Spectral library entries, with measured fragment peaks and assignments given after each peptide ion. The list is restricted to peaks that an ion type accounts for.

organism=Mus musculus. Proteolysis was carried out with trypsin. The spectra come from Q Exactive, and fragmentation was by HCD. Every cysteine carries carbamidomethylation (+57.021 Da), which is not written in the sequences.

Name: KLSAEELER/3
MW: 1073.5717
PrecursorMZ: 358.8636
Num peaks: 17
102.055 6 immonium E
112.087 2 immonium R-NH3
157.108 2 y1-H2O
158.092 13 y1-NH3
173.128 1 LS-CO internal
175.119 100 y1
183.113 1 LS-H2O internal
201.123 2 LS internal
242.186 2 b2
286.151 1 y2-H2O
304.162 6 y2
352.857 1 precursor-H2O+++
399.234 2 y3-H2O
400.257 3 b4
417.245 5 y3
528.273 2 y4-H2O
546.292 2 y4
P(correct): 99%

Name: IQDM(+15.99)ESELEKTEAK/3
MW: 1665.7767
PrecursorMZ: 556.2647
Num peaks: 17
101.071 8 immonium Q
129.102 100 y1-H2O
130.086 30 y1-NH3
147.113 30 y1
218.150 33 y2
225.123 24 b2-NH3
242.149 24 b2
357.174 11 b3
448.240 20 y4
655.808 12 y11++
705.368 22 y6
713.316 30 y12++
768.338 13 y13-H2O++
768.842 26 y13-NH3++
818.450 12 y7
1034.539 20 y9
1163.558 16 y10
P(correct): 99%

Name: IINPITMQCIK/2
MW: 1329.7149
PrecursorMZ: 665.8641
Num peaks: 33
129.102 13 y1-H2O
130.086 5 y1-NH3
147.113 13 y1
183.149 20 PI-CO internal
184.108 4 NP-CO internal
199.180 100 a2
200.139 7 IN-CO internal
211.144 8 PI internal
212.103 7 NP internal
215.139 4 IT internal
227.175 55 b2
228.134 14 IN internal
260.196 3 y2
294.181 5 PIT-H2O internal
312.191 6 PIT internal
325.187 12 INP internal
341.218 20 b3
420.228 13 y3
486.751 4 y8-H2O++
495.759 25 y8++
521.183 3 TMQC internal
530.273 5 y4-H2O
531.260 7 y4-NH3
543.773 2 y9-H2O++
548.286 14 y4
571.289 5 PITMQ internal
679.323 17 y5
731.321 5 PITMQC internal
780.374 55 y6
893.456 14 y7
990.509 66 y8
1087.517 3 y9-NH3
1104.552 33 y9
P(correct): 99%

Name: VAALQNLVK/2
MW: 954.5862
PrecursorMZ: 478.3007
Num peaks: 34
101.071 3 immonium Q
115.087 5 AA-CO internal
129.102 11 y1-H2O
130.086 10 y1-NH3
143.082 4 AA internal
143.118 100 a2
147.113 18 y1
157.134 16 AL-CO internal
171.113 87 b2
185.129 6 AL internal
200.139 3 NL-CO internal
228.134 4 NL internal
242.150 30 b3
243.109 6 QN internal
246.181 8 y2
256.165 3 AAL internal
313.186 4 ALQ internal
327.203 4 NLV internal
356.193 12 LQN internal
357.729 7 y6++
359.265 6 y3
427.230 7 ALQN internal
455.263 4 QNLV internal
456.280 3 y4-NH3
469.277 5 LQNL internal
473.308 17 y4
580.310 3 b6-NH3
584.340 11 y5-NH3
601.367 30 y5
710.415 3 b7
714.450 33 y6
768.461 3 y7-NH3
785.487 85 y7
856.523 50 y8
P(correct): 99%

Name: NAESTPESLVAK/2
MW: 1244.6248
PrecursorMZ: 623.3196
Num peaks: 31
102.055 20 immonium E
129.102 18 y1-H2O
130.086 7 y1-NH3
147.113 14 y1
158.092 100 a2
169.061 22 b2-NH3
173.092 7 AE-CO internal
186.087 93 b2
201.087 7 AE internal
201.123 5 y2-NH3
218.150 15 y2
227.102 8 PE internal
297.120 5 b3-H2O
298.103 15 b3-NH3
314.135 7 PES internal
315.130 54 b3
317.219 15 y3
372.220 13 y7++
384.151 6 b4-H2O
385.135 5 b4-NH3
413.737 4 y8-H2O++
427.219 9 PESL internal
430.300 5 y4
485.196 4 b5-H2O
517.334 13 y5
526.285 13 PESLV internal
743.429 86 y7
844.476 18 y8
931.507 64 y9
1042.541 8 y10-H2O
1060.553 34 y10
P(correct): 99%